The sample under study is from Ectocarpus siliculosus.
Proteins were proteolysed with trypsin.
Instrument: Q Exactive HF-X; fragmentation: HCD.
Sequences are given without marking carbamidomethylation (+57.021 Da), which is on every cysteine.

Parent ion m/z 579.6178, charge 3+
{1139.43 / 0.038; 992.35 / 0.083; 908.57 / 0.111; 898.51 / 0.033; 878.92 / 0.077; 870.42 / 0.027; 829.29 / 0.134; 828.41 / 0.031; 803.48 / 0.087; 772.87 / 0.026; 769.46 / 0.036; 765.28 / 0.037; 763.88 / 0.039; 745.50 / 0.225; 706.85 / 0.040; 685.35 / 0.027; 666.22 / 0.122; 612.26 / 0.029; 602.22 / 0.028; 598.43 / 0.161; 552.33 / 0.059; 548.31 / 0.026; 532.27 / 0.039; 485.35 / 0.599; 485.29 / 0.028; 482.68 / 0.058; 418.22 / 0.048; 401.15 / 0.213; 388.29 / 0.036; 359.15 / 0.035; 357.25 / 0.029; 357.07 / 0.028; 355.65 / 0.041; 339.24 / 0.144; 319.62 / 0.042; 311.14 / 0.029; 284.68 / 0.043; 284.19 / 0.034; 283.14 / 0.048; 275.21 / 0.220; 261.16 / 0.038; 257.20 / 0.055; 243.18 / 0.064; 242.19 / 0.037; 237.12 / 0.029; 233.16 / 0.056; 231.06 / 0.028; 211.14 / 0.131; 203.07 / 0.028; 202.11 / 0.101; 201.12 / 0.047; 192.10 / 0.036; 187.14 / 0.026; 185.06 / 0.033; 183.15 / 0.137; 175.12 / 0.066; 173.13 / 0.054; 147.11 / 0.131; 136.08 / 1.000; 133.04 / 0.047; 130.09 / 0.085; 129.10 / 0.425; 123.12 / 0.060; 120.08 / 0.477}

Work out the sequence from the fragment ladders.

The 3+ precursor ion, m/z 579.6178, has neutral mass 1735.832 Da.

Reading from the C-terminal end, the y series starts at water plus a proton (19.018):
y1 147.11: +128.09 = K
y2 275.21: +128.10 = K
y3 388.29: +113.08 = L/I
y4 485.35: +97.06 = P
y5 598.43: +113.08 = L/I
y6 745.50: +147.07 = F
y7 908.57: +163.07 = Y
MH+ minus the last y ion: 828.27 = residues not identified by this step

Start at 1.007 (a proton) and follow the b series from the N-terminus:
b2 231.06: +230.05 = tentatively D + D
b3 359.15: +128.09 = K
b5 666.22: +307.07 = a gap that may be C(+57.02) + M(+15.99) (this step gives no order)
b6 829.29: +163.07 = Y
b7 992.35: +163.06 = Y
b8 1139.43: +147.08 = F

Result: <gap 230.05>K<gap 307.07>YYFLPLKK, incomplete where a mass is shown. Read L as L or I.

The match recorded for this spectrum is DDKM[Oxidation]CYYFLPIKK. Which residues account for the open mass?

230.05: DD, 230.054 by calculation
307.07: M[Oxidation]C[Carbamidomethyl], 307.066 by calculation
The peptide's calculated mass is 1735.831 Da.

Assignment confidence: high
Assigned peaks: 120.08 Imm-F | 129.10 y1-H2O | 130.09 y1-NH3 | 133.04 Imm-C(cam) | 136.08 Imm-Y | 147.11 y1 | 183.15 int(LP-CO) | 203.07 a2 | 211.14 int(LP) | 231.06 b2 | 233.16 int(FL-CO) | 242.19 int(IK) | 243.18 y4 2+ | 257.20 y2-H2O | 261.16 int(FL) | 275.21 y2 | 283.14 int(YF-CO) | 311.14 int(YF) | 339.24 int(PIK) | 359.15 b3 | 388.29 y3 | 485.35 y4 | 598.43 y5 | 602.22 b5-CH4SO | 666.22 b5 | 745.50 y6 | 829.29 b6 | 908.57 y7 | 992.35 b7 | 1139.43 b8